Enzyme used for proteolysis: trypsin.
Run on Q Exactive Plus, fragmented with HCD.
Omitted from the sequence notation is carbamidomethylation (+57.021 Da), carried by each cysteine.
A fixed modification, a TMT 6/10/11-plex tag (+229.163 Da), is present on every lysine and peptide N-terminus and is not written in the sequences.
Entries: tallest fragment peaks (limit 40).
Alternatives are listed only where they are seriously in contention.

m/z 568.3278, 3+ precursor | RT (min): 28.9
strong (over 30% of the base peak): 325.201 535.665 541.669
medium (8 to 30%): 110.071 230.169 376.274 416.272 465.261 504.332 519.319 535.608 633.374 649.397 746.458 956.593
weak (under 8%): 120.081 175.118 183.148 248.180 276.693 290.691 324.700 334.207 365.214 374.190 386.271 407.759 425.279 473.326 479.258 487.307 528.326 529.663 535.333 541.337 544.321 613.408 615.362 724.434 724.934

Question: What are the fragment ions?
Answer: intact tag (230.169), b3(2+) (290.691), b4-H3PO4(2+) (325.201), b4(2+) (374.190), y1 (376.274), b1 (386.271), b6(2+) (479.258), y2-NH3 (487.307), y2 (504.332), p-H3PO4(3+) (535.665), y3-H2O (615.362), y3 (633.374), b4-H3PO4 (649.397), y4 (746.458), y6 (956.593)

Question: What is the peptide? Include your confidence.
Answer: RPPS[+79.9663]PILEQK (confidence 99%)